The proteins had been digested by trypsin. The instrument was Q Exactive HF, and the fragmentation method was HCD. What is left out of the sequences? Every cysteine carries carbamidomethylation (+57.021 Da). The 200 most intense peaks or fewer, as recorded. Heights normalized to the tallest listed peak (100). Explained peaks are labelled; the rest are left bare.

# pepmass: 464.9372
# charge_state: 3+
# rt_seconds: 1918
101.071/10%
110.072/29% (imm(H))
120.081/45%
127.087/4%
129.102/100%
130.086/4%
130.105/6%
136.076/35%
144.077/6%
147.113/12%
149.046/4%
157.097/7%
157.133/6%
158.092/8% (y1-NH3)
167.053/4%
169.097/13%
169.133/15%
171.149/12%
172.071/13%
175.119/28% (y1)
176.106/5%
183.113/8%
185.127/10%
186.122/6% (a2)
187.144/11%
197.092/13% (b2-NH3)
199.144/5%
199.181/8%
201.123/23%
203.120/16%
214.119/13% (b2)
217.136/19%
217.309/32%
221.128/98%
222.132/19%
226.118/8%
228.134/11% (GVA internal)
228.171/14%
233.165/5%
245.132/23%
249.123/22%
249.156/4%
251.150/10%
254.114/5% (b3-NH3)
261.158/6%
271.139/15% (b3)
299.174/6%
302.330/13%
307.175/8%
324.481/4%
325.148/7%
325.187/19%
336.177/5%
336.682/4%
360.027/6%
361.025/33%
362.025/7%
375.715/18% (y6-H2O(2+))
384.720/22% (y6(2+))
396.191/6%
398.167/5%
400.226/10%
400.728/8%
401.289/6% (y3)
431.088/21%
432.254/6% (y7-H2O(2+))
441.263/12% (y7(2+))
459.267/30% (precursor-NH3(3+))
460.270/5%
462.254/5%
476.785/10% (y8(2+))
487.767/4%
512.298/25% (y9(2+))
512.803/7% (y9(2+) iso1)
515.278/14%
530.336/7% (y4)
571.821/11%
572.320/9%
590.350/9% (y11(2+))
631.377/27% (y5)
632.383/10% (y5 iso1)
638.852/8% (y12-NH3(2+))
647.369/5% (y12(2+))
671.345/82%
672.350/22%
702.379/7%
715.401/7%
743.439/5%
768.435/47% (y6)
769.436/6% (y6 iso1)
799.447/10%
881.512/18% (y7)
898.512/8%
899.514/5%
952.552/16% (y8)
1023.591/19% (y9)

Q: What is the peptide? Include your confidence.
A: VNGVAALHTEIIR, 99%

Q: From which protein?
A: Alpha-1,4 glucan phosphorylase (QR46_4370, A0A132NNJ3), residues 503 to 515.

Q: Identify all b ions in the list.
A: b2 and b3.

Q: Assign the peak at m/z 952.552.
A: m/z 952.552 is due to y8, that is, the last 8 residues (ALHTEIIR), charge 1+.

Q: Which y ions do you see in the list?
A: y1, y3, y4, y5, y6, y7, y8, y9, y11 and y12.